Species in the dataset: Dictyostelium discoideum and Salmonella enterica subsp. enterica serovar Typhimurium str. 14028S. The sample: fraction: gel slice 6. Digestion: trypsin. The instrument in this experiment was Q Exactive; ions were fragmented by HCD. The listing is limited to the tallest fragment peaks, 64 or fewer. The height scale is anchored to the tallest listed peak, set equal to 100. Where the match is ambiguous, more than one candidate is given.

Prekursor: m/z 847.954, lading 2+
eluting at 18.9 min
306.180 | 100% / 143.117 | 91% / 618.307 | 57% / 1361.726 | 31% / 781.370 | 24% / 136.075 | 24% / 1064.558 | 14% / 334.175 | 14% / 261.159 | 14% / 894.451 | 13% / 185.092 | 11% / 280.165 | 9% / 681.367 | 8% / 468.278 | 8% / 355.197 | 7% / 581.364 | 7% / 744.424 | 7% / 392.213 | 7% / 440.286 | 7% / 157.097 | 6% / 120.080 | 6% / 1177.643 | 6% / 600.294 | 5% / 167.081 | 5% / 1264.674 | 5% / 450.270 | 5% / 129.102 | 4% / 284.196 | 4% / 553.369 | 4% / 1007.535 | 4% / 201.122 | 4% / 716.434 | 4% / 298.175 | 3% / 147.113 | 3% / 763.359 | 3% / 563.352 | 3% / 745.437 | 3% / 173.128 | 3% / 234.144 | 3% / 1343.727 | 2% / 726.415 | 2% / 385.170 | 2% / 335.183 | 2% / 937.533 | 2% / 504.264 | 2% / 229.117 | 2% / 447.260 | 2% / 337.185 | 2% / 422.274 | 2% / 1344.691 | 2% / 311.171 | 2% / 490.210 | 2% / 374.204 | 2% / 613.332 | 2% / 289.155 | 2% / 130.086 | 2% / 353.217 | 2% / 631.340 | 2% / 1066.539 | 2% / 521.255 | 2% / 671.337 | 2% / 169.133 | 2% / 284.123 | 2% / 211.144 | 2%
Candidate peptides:
1) [Carbamidomethyl]-LYPSLGLLYPEGTSK, probability 0.65
Matched peaks:
306.180 | 100% [a(2)] / 143.117 | 91% [a(1)] / 618.307 | 57% [y(6)] / 1361.726 | 31% [y(13)] / 781.370 | 24% [y(7)] / 136.075 | 24% [immonium Y] / 1064.558 | 14% [y(10)] / 334.175 | 14% [b(2)] / 261.159 | 14% [unknown] / 894.451 | 13% [y(8)] / 185.092 | 11% [PS internal] / 280.165 | 9% [PSL-18 internal] / 681.367 | 8% [y(13)^2+] / 468.278 | 8% [PSLGL internal] / 355.197 | 7% [PSLG internal] / 581.364 | 7% [PSLGLL internal] / 744.424 | 7% [unknown] / 392.213 | 7% [y(4)] / 440.286 | 7% [unknown] / 157.097 | 6% [PS-28 internal] / 120.080 | 6% [unknown] / 1177.643 | 6% [y(11)] / 600.294 | 5% [y(6)-18] / 167.081 | 5% [PS-18 internal] / 1264.674 | 5% [y(12)] / 450.270 | 5% [unknown] / 129.102 | 4% [y(1)-18] / 284.196 | 4% [LGL internal] / 553.369 | 4% [unknown] / 1007.535 | 4% [y(9)] / 201.122 | 4% [SL internal] / 716.434 | 4% [unknown] / 298.175 | 3% [PSL internal] / 147.113 | 3% [y(1)] / 763.359 | 3% [y(7)-18] / 563.352 | 3% [unknown] / 745.437 | 3% [unknown] / 173.128 | 3% [SL-28 internal] / 234.144 | 3% [y(2)] / 1343.727 | 2% [y(13)-18] / 726.415 | 2% [unknown] / 385.170 | 2% [PEGT internal] / 335.183 | 2% [unknown] / 937.533 | 2% [unknown] / 504.264 | 2% [unknown] / 229.117 | 2% [unknown] / 447.260 | 2% [GLLY internal] / 337.185 | 2% [unknown] / 422.274 | 2% [unknown] / 1344.691 | 2% [y(13)-17] / 311.171 | 2% [unknown] / 490.210 | 2% [unknown] / 374.204 | 2% [y(4)-18] / 613.332 | 2% [b(5)-18] / 289.155 | 2% [unknown] / 130.086 | 2% [y(1)-17] / 353.217 | 2% [unknown] / 631.340 | 2% [b(5)] / 1066.539 | 2% [unknown] / 521.255 | 2% [y(5)] / 671.337 | 2% [unknown] / 169.133 | 2% [unknown] / 284.123 | 2% [PEG internal] / 211.144 | 2% [unknown]